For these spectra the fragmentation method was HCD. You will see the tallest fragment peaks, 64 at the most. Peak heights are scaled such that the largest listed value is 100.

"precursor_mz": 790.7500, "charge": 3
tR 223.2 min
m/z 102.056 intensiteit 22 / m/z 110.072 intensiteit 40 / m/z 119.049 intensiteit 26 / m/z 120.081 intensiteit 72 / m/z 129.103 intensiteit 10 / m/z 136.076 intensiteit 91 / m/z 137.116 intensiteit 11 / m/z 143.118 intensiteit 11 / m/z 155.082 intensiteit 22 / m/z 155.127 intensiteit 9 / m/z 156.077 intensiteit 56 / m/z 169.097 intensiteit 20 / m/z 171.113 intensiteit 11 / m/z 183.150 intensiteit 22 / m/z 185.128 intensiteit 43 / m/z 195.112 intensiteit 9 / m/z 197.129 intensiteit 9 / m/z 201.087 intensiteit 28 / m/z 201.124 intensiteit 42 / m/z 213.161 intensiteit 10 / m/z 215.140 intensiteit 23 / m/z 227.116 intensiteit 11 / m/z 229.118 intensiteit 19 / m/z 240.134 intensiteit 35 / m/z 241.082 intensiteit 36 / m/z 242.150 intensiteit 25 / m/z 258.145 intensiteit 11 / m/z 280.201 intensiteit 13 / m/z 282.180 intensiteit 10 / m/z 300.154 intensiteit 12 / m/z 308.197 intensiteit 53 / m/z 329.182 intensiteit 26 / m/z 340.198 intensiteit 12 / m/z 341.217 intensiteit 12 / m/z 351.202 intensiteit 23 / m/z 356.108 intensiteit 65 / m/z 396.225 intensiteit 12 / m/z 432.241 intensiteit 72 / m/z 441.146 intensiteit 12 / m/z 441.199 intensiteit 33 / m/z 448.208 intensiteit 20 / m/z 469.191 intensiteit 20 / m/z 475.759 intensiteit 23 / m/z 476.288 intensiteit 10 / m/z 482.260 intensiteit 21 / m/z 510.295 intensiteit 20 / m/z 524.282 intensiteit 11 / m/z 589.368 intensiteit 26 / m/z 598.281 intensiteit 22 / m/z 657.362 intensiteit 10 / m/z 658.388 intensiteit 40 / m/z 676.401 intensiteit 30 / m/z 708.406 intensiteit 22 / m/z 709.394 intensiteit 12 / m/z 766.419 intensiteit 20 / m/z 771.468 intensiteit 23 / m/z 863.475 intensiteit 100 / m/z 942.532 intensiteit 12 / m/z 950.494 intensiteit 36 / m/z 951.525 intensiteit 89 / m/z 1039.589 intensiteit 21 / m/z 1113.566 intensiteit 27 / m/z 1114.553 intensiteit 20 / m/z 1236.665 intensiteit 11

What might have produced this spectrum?
[-17.0265]-QEDLPPLPALSLYSPGLQQLAH (prob. 99%)

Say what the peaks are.
mz,ion
102.056,imm(E)
110.072,imm(H)
136.076,imm(Y)
143.118,GL-CO internal
155.082,PG internal
156.077,y(1)
169.097,PA internal
171.113,GL internal
185.128,AL internal
195.112,PP internal
201.124,LS internal
227.116,y(2)
229.118,DL internal
241.082,b(2)
242.150,LQ internal
282.180,LPA internal
308.197,LPP internal
340.198,y(3)
356.108,b(3)
396.225,PGLQ internal
432.241,y(8)++
441.199,a(4)
469.191,b(4)
475.759,y(9)++
476.288,PPLPA internal
524.282,PGLQQ internal
589.368,PPLPAL internal
709.394,y(6)
766.419,y(7)
863.475,y(8)
942.532,y(18)-H2O++
950.494,y(9)
951.525,y(18)++
1113.566,y(10)

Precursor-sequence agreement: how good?
The m/z should be 790.7495 in theory, so the error is +0.6 ppm.